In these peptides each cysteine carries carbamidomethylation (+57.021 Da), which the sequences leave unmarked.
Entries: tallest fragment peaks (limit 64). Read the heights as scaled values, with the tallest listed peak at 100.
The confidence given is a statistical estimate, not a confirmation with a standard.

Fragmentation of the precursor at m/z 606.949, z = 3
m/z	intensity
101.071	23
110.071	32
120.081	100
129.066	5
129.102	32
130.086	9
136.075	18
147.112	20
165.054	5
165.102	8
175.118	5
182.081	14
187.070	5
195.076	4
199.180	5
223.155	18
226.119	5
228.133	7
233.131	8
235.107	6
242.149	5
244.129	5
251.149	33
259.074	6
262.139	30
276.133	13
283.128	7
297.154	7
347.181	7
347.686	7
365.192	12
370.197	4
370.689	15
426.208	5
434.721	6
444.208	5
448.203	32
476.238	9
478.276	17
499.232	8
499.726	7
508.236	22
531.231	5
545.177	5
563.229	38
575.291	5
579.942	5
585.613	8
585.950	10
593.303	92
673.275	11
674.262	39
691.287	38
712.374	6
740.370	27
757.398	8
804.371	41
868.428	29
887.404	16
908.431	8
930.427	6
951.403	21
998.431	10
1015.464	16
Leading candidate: HLNLDFQM[Oxidation]IQDGEDK, very strong
PTMs: oxidation on M8
Formula: C77H119N21O28S
Calculated monoisotopic mass: 1817.8254 Da
Protein: Large ribosomal subunit protein uL6 alpha-beta domain-containing protein (AXG93_1913s1940, A0A176WLA8)
Position in protein: 40-54
Species: Marchantia polymorpha
Stretches of unproven order: H1-L2, G12-E13
Matched peaks: {"imm. F": 120.081, "b(5)": 593.303, "y(7)": 804.371, "y(6)-NH3": 674.262, "y(6)": 691.287, "y(5)": 563.229, "b(2)": 251.149, "y(4)": 448.203, "imm. H": 110.071, "y(1)-H2O": 129.102, "y(2)": 262.139, "b(7)": 868.428, "b(6)": 740.370, "imm. Q": 101.071, "b(8)++": 508.236, "y(8)": 951.403, "y(1)": 147.112, "a(2)": 223.155, "b(4)": 478.276, "y(8)-CH4SO": 887.404, "b(8)": 1015.464, "b(6)++": 370.689, "FQ internal": 276.133, "b(3)": 365.192, "y(6)-H2O": 673.275, "precursor-CH4SO+++ isotope": 585.950, "b(8)-NH3": 998.431, "y(1)-NH3": 130.086, "b(8)-H2O++": 499.232, "precursor-CH4SO+++": 585.613, "b(5)++": 297.154, "b(8)-NH3++": 499.726, "LN internal": 228.133, "b(3)-H2O": 347.181, "a(6)": 712.374, "b(7)++": 434.721, "IQ internal": 242.149, "GE internal": 187.070, "y(9)-H2O++": 531.231, "b(5)-H2O": 575.291, "b(7)-NH3++": 426.208, "y(2)-H2O": 244.129}

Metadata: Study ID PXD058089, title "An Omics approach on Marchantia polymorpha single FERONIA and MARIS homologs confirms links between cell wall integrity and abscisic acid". The sample is from Marchantia polymorpha. Experimental condition: run type: fraction series; material: thallus with rhizoids; pooled conditions: Tak-1, Tak-2, Mpfer-1, Mpmri-1; extract: strong cation exchange fractionation; fraction: SCX fraction 8. Proteins were proteolysed with trypsin. For these measurements the instrument was Q Exactive Plus and fragmentation was done by HCD.